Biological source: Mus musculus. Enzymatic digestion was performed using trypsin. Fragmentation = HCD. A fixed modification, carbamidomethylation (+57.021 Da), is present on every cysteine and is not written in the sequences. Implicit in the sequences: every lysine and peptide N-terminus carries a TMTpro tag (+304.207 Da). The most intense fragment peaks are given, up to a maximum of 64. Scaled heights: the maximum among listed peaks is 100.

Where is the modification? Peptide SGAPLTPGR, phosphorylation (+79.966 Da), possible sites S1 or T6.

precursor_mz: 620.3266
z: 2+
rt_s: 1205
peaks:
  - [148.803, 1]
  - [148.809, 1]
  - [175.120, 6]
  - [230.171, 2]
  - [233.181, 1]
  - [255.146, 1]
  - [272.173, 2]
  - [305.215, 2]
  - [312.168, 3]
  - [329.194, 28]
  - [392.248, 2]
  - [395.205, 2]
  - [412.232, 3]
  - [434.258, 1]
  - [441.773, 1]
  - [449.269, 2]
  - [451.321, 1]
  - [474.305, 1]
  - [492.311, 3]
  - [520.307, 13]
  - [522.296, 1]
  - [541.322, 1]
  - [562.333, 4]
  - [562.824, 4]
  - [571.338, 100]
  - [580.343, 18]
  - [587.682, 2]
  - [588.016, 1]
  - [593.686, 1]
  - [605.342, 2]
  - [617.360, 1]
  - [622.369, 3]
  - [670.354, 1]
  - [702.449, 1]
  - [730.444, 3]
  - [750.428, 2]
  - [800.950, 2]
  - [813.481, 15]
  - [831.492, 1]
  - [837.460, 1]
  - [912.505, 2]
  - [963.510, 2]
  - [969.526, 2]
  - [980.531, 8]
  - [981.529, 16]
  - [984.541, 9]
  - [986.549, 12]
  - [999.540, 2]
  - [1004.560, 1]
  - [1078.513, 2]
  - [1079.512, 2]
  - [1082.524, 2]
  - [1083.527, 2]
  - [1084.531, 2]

The site is T6: SGAPLT[Phospho]PGR. T6, not S1, is consistent with b1 at 392.248, b3 at 520.307 and b5 at 730.444.

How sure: confident, 99%
Labelled peaks: y1 at 175.120, intact tag at 305.215, y3-NH3 at 312.168, y3 at 329.194, b1 at 392.248, y4-H3PO4 at 412.232, b2 at 449.269, a3 at 492.311, b3 at 520.307, prec-H3PO4^2 at 571.338, b4 at 617.360, y6-H3PO4 at 622.369, a5 at 702.449, b5 at 730.444, y8-H3PO4 at 750.428, b6-H3PO4 at 813.481